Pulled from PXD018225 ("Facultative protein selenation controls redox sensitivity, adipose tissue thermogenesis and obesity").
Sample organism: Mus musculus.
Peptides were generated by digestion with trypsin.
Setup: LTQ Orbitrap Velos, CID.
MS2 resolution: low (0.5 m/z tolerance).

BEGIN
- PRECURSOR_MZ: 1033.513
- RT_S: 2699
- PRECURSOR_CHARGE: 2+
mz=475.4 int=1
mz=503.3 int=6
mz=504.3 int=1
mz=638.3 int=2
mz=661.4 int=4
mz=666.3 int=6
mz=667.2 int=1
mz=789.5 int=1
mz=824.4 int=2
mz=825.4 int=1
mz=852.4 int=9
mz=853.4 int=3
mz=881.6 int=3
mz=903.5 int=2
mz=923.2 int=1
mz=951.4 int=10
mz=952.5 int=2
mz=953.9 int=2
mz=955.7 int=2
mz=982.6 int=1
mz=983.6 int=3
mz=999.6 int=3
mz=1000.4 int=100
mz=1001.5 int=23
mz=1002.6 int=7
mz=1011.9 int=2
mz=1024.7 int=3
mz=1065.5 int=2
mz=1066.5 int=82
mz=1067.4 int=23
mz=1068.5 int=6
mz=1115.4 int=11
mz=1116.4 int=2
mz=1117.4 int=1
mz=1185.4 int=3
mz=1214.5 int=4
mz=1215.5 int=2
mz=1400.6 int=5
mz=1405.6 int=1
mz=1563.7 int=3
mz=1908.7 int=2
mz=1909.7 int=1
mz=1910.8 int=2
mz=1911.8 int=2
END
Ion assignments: y_3 661.4 | y_4 789.5 | y_5 903.5 | y_6 1000.4 | y_7 1115.4 | y_8 1214.5 | y_9 1400.6 | y_10 1563.7 | b_3 503.3 | b_4 666.3 | b_5 852.4 | b_6 951.4 | b_7 1066.5 | b_10 1405.6 | y_6-17 983.6 | a_4 638.3 | a_5 824.4 | b_3 13C 504.3 | b_4 13C 667.2 | b_5 13C 853.4 | b_6 13C 952.5 | y_6 13C 1001.5 | b_7 13C 1067.4 | y_7 13C 1116.4 | y_8 13C 1215.5
Putative IDs:
1. (tmt)-SGEYWVDPNQGC(nem)K(tmt) - 0.99
PTMs: a TMT 6/10/11-plex tag on the N-terminus, N-ethylmaleimide on C12 and a TMT 6/10/11-plex tag on K13; Bond coverage: 8 of 12; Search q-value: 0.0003; Protein match: Collagen alpha-1(III) chain (Col3a1, P08121); Protein positions: 1272-1284; Protein's organism: Mus musculus; Neutral mass: 2065.011 Da; Order not shown by the fragments: S1-E3, G11-K13